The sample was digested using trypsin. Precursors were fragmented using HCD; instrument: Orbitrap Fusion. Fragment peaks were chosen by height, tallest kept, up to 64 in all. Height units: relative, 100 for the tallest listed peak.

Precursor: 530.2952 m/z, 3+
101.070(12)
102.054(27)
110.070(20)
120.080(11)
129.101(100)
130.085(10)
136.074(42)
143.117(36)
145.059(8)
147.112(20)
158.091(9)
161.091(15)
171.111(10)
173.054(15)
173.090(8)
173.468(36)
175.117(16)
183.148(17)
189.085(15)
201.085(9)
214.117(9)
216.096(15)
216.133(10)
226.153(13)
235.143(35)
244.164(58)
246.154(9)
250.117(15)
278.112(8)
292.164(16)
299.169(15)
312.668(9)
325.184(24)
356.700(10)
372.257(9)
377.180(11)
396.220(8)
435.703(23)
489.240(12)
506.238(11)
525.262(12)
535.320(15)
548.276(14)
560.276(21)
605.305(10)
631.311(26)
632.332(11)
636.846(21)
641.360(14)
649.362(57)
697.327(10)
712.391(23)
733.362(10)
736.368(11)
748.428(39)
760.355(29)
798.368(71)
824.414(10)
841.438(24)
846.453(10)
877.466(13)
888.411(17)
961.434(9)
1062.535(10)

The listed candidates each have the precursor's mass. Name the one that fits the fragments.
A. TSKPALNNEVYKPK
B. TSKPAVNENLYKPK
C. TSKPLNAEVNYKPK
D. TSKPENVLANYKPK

TSKPLNAEVNYKPK, option C.

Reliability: firm, 99%
What each peak is: 102.05: imm. E | 129.10: y1-H2O | 130.09: y1-NH3 | 136.07: imm. Y | 147.11: y1 | 161.09: a2 | 189.09: b2 | 226.15: y2-H2O | 244.16: y2 | 299.17: b3-H2O | 312.67: b6-NH3²⁺ | 325.18: y5²⁺ | 356.70: b7²⁺ | 372.26: y3 | 377.18: int(VNY) | 396.22: b4-H2O | 525.26: int(PLNAE) | 535.32: y4 | 632.33: y5-NH3 | 636.85: y11²⁺ | 641.36: b6 | 649.36: y5 | 712.39: b7 | 748.43: y6 | 824.41: b8-NH3 | 841.44: b8 | 877.47: y7